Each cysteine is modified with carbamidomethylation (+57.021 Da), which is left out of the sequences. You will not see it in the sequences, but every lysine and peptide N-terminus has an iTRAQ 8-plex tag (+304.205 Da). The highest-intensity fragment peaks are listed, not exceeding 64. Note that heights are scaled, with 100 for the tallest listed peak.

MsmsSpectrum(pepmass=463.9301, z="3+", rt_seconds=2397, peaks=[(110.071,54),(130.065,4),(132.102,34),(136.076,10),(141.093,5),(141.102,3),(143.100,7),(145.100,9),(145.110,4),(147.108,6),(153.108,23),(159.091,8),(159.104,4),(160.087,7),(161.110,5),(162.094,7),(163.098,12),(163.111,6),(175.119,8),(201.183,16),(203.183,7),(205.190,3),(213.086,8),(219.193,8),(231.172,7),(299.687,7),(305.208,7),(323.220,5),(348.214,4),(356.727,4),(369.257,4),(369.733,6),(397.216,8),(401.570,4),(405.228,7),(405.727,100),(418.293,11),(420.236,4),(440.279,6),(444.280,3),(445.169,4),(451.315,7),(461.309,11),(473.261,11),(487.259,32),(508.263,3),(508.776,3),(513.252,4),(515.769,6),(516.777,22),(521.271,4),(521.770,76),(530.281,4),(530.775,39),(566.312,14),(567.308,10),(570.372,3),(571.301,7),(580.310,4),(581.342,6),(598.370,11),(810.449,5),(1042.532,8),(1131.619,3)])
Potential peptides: {"RHPDYSVVL": 0.99}
Mods: only the fixed ones | Elemental formula: C56[13C]7H100N17[15N]O17 | Mass error: -2.5 ppm | Bond coverage: 8 of 8 | Protein match: Albumin (ALB, P02768) | Species: Homo sapiens | Observed mass: 1388.768 Da | Order not fixed by the main ion series: none
Interpreted peaks:
110.071: imm. H
132.102: y1
136.076: imm. Y
213.086: internal-PD
231.172: y2
299.687: b2++
348.214: b3++
397.216: b4-NH3++
405.727: b4++
461.309: b1
487.259: b5++
521.770: b6-H2O++
530.775: b6++
570.372: a2
571.301: b7-H2O++
580.310: b7++
581.342: b2-NH3
598.370: b2
810.449: b4
1042.532: b6-H2O

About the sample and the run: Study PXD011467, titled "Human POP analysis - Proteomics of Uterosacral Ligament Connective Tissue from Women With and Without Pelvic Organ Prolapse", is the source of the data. Organism: Homo sapiens. The sample: material: uterosacral ligament connective tissue. Protease for the digest: trypsin. Source instrument: Q Exactive.